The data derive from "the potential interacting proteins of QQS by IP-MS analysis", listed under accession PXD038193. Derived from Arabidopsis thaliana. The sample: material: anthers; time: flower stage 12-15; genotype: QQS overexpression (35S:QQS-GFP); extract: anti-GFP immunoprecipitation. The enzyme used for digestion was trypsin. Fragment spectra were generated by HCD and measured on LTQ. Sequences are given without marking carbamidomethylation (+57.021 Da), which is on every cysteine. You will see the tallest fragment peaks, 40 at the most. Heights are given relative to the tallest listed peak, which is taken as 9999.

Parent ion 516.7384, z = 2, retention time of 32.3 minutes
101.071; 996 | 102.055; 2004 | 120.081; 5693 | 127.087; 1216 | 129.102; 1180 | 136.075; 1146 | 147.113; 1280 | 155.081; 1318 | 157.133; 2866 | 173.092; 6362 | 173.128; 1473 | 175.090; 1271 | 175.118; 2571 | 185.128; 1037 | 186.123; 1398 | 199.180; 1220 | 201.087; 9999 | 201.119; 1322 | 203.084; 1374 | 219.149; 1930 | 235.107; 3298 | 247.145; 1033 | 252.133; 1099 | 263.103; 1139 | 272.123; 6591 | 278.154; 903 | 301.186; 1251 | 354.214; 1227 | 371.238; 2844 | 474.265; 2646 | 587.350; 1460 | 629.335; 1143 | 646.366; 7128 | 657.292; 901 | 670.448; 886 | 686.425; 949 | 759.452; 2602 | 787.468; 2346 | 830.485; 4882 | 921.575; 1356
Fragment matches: y1 +K = 147.113 | y2 +M = 278.154 | y5 +YTD = 657.292 | b2 +DF = 263.103 | y1-H2O = 129.102 | a2 = 235.107 | imm(F) = 120.081 | imm(Y) = 136.075
Top hit: DFLYTDMK
Assignment confidence: high
Formula: C47H69N9O15S | Theoretical neutral mass: 1031.4634 Da | Cleavages seen: 4 of 7 | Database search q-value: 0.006